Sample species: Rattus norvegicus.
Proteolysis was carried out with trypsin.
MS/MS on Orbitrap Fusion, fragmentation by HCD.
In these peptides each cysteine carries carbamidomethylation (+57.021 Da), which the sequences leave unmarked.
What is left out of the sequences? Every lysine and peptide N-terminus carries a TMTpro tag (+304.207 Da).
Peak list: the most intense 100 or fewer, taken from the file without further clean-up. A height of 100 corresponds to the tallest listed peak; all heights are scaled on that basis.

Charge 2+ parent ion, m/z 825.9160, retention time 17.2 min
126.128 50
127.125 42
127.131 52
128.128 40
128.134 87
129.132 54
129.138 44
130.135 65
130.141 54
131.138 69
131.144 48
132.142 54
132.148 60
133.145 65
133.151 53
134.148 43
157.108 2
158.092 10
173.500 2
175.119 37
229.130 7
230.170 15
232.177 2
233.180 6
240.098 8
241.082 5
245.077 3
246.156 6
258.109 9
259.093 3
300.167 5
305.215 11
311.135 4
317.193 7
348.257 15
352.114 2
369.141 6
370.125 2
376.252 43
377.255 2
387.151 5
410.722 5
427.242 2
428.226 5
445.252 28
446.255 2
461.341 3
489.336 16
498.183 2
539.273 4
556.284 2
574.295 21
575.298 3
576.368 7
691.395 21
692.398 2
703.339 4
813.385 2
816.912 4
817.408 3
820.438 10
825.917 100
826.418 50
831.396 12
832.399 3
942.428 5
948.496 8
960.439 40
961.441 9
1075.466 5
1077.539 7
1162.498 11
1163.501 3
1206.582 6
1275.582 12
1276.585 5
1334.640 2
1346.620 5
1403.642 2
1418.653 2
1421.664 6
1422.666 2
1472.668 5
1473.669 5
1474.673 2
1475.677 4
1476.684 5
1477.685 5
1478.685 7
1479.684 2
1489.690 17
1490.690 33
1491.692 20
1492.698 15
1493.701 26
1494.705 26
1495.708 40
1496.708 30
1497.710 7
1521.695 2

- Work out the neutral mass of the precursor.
  1649.817 Da, the result of (m/z minus 1.00728) times 2.

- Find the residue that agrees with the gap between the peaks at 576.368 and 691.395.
  With a residue mass of 115.027, aspartate (D) matches the gap of 115.027.

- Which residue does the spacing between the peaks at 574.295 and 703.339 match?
  Measured gap 129.044 versus residue mass 129.043: a match to glutamate (E).

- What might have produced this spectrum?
  - ALSDEQEEQAAR 99%

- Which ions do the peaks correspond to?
  175.119: y1
246.156: y2
317.193: y3
445.252: y4
574.295: y5
703.339: y6
831.396: y7
960.439: y8
1075.466: y9
1162.498: y10
1275.582: y11
376.252: b1
489.336: b2
576.368: b3
691.395: b4
820.438: b5
948.496: b6
1077.539: b7
1206.582: b8
1334.640: b9
157.108: y1-H2O
158.092: y1-NH3
229.130: y2-NH3
300.167: y3-NH3
427.242: y4-H2O
428.226: y4-NH3
556.284: y5-H2O
813.385: y7-H2O
942.428: y8-H2O
348.257: a1
461.341: a2
816.912: parent-H2O^2
825.917: parent^2
240.098: internal EQ-H2O
241.082: internal EE-H2O
245.077: internal DE
258.109: internal EQ
259.093: internal EE
369.141: internal EQE-H2O
387.151: internal EQE
305.215: intact tag
126.128: tag reporter
127.125: tag reporter
127.131: tag reporter
128.128: tag reporter
128.134: tag reporter
129.132: tag reporter
129.138: tag reporter
130.135: tag reporter
130.141: tag reporter
131.138: tag reporter
131.144: tag reporter
132.142: tag reporter
132.148: tag reporter
133.145: tag reporter
133.151: tag reporter
134.148: tag reporter
377.255: b1 iso1
446.255: y4 iso1
575.298: y5 iso1
692.398: b4 iso1
817.408: parent-H2O^2 iso1
826.418: parent^2 iso1
832.399: y7 iso1
961.441: y8 iso1
1163.501: y10 iso1
1276.585: y11 iso1

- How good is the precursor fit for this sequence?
  That is an error of -0.4 ppm, since the calculated m/z is 825.9163.

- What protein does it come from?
  PHD finger protein 24 (Phf24, A0A8I6GMB9), residues 239 to 250.

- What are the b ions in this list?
  b1, b2, b3, b4, b5, b6, b7, b8 and b9.